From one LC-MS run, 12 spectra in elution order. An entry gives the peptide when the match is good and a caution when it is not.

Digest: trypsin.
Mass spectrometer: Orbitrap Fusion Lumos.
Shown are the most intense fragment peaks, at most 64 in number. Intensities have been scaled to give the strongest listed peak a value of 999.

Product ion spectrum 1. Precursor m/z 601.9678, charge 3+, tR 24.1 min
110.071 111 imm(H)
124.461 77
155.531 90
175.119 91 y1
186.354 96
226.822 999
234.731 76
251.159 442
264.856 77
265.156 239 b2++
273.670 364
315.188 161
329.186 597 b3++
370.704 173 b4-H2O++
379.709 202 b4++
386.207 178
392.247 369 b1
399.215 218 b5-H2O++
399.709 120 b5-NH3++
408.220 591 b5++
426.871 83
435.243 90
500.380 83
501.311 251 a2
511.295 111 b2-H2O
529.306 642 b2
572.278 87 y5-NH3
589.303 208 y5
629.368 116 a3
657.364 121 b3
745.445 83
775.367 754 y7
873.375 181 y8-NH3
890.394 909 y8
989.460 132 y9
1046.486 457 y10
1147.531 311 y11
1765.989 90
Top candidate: (+304.21)-SHQTGVN(+0.98)GENNSVR (confidence 99%)
Elemental formula: C66[13C]7H119N23[15N]2O28 | Precursor mass error: -0.9 ppm | Matched intensity: 70% | Cleavages seen: 9 of 13 | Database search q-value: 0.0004

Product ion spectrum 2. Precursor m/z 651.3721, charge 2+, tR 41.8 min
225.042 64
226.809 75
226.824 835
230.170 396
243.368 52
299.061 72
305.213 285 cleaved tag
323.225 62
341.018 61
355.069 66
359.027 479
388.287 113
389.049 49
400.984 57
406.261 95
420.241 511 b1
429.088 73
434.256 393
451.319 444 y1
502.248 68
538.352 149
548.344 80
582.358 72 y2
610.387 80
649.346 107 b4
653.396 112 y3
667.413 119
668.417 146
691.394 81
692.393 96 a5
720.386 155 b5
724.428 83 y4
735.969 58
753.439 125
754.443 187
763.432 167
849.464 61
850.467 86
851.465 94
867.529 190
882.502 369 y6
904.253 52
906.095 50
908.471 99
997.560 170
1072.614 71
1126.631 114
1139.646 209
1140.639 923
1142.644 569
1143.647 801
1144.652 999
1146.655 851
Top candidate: (+304.21)-N(+0.98)GTAAMK(+304.21) (confidence 99%)
Elemental formula: C43[13C]14H98N10[15N]4O17S | Precursor mass error: -0.7 ppm | Matched intensity: 19% | Cleavages seen: 5 of 6 | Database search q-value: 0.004

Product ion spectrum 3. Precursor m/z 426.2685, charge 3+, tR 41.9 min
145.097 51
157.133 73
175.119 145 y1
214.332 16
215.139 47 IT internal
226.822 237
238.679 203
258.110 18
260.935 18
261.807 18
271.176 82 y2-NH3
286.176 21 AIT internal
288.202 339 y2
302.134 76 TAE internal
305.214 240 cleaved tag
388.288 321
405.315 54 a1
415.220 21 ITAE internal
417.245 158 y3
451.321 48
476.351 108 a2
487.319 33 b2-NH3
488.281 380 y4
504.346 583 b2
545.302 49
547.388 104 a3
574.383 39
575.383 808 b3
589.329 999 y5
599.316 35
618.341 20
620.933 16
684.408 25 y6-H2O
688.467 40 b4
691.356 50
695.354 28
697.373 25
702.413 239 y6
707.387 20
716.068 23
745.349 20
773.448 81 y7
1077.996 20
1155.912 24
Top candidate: K(+304.21)AAITAEIR (confidence 95%)
Elemental formula: C50[13C]7H102N14[15N]2O16 | Precursor mass error: +0.1 ppm | Matched intensity: 77% | Cleavages seen: 7 of 8 | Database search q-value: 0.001

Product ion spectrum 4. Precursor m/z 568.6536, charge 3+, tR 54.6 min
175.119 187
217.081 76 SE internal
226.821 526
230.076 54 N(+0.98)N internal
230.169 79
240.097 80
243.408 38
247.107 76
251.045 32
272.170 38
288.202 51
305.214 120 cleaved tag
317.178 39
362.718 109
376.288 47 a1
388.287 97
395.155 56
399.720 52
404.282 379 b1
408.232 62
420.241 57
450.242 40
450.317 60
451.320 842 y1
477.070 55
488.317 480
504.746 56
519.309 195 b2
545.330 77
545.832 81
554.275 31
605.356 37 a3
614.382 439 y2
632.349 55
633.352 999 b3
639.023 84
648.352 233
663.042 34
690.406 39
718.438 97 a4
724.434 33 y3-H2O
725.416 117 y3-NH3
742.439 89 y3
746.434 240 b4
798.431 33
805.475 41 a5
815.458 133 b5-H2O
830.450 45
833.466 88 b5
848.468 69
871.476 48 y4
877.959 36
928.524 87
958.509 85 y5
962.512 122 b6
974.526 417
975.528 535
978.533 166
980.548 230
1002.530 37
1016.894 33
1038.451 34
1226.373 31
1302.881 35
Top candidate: (+304.21)-VN(+0.98)NLSEQYK(+304.21) (confidence 95%)
Elemental formula: C63[13C]14H124N14[15N]4O24 | Precursor mass error: +0.2 ppm | Matched intensity: 48% | Cleavages seen: 8 of 8 | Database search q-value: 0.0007

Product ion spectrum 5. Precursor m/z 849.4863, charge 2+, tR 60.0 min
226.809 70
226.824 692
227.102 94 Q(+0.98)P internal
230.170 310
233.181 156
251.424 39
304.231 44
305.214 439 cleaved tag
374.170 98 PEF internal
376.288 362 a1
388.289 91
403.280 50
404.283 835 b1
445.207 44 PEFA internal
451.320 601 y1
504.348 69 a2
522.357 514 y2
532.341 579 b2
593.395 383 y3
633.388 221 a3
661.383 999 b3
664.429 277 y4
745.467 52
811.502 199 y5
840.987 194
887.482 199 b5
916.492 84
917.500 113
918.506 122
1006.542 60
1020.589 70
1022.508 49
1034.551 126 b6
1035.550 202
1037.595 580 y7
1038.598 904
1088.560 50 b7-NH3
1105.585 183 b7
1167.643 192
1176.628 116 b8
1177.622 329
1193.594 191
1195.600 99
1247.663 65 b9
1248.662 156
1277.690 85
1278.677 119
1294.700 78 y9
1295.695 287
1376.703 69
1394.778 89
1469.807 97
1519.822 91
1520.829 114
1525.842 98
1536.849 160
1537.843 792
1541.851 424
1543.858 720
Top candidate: (+304.21)-VQQ(+0.98)PEFAAAK(+304.21) (confidence 99%)
Elemental formula: C65[13C]14H126N14[15N]4O22 | Precursor mass error: -3.8 ppm | Matched intensity: 49% | Cleavages seen: 8 of 9 | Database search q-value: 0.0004

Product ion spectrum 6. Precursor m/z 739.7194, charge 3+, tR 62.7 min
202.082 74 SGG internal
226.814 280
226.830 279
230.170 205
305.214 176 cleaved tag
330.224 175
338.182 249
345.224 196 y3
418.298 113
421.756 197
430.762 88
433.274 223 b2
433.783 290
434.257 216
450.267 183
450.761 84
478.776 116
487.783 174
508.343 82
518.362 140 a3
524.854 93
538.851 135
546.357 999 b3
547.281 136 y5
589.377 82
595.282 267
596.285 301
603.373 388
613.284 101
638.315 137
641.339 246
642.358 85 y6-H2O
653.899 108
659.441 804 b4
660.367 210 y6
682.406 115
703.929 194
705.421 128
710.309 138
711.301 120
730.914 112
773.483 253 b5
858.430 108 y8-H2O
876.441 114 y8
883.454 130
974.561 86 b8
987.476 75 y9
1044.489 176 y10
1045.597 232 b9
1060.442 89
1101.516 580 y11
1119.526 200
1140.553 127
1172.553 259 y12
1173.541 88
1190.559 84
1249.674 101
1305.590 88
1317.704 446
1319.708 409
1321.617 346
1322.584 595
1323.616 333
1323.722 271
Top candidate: (+304.21)-AGLINSGGAAGGE(-18.01)TDLSDAVR (confidence 55%) / (+304.21)-AGLINSGGAAGGETD(-18.01)LSDAVR (confidence 20%) / (+304.21)-AGLINSGGAAGGET(-18.01)DLSDAVR (confidence 15%)

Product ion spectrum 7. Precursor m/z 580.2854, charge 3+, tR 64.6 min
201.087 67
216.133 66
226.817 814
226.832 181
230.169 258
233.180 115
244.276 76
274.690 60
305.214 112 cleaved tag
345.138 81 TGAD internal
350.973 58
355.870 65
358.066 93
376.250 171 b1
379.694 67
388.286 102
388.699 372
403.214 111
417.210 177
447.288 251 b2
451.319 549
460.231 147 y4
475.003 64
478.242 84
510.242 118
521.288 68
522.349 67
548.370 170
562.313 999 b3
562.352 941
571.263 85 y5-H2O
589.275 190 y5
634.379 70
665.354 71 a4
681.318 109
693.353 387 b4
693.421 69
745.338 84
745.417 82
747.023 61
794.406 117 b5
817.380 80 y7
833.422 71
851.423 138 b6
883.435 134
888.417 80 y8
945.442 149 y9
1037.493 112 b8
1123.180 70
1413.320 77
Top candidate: (+304.21)-AADMTGADIEAMT(-18.01)R (confidence 60%) / (+304.21)-AADMTGADIE(-18.01)AMTR (confidence 25%) / none of these (confidence 15%)

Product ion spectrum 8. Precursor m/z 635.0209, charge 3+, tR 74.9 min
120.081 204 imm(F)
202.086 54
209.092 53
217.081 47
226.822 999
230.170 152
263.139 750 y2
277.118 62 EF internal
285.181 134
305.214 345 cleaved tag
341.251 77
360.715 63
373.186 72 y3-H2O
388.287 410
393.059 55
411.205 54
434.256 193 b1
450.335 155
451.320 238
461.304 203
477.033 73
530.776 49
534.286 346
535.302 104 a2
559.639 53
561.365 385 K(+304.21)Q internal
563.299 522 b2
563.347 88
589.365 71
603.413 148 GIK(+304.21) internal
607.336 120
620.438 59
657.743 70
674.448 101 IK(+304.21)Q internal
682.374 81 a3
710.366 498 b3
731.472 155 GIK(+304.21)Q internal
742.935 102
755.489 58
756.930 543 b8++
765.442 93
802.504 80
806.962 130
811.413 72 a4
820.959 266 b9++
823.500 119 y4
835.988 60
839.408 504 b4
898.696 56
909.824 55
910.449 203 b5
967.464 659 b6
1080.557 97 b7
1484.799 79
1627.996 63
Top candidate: (+304.21)-EEFEAGIK(+304.21)QPF (confidence 99%)
Elemental formula: C76[13C]14H137N15[15N]4O25 | Precursor mass error: +1.3 ppm | Matched intensity: 58% | Cleavages seen: 9 of 10 | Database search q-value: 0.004

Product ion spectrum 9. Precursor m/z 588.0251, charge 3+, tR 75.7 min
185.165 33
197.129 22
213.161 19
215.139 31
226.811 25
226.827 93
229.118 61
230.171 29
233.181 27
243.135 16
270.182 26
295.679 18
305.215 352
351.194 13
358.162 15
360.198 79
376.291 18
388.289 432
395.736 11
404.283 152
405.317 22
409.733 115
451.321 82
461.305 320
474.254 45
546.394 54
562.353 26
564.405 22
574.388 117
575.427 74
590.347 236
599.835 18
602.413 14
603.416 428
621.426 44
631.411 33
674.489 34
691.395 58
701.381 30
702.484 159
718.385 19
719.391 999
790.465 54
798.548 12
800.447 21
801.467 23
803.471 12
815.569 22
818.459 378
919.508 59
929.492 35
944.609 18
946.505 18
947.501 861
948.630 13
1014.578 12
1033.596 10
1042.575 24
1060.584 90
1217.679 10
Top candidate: no reliable match

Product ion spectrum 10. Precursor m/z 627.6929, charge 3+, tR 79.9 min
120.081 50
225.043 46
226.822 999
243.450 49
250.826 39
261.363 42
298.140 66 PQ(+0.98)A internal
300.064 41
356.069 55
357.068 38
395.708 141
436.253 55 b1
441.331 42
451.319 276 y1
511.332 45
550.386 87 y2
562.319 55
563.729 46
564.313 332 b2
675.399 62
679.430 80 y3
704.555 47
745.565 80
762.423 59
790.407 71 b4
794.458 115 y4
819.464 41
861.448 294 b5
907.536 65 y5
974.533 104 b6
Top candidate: (+304.21)-MQPQ(+0.98)AIIDEVK(+304.21) (confidence 95%)
Elemental formula: C71[13C]14H143N15[15N]4O25S | Precursor mass error: -0.3 ppm | Matched intensity: 44% | Cleavages seen: 9 of 10 | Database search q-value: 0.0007

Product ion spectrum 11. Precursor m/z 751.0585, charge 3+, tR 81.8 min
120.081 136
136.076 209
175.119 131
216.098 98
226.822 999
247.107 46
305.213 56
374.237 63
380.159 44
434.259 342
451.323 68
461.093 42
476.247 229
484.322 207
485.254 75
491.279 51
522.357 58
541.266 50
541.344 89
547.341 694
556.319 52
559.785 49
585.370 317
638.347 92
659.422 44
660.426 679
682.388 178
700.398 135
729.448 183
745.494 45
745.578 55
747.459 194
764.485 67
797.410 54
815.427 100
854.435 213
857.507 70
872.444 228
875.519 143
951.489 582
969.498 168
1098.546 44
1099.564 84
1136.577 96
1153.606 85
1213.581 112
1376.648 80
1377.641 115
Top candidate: not identified

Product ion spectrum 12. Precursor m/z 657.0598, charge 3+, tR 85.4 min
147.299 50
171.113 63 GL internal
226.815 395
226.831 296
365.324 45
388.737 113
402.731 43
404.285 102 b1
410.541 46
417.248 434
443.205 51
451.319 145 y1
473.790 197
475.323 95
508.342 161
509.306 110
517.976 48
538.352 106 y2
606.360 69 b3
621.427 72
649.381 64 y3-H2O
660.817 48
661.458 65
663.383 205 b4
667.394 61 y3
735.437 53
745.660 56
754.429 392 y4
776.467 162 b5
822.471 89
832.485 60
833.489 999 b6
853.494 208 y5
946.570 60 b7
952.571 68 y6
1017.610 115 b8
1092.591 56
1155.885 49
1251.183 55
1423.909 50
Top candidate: (+304.21)-VMAGLGIAVVST(+27.99)SK(+304.21) (confidence 85%) / none of these (confidence 15%)
Elemental formula: C75[13C]14H155N17[15N]4O25S | Precursor mass error: +0.0 ppm | Matched intensity: 51% | Cleavages seen: 12 of 13 | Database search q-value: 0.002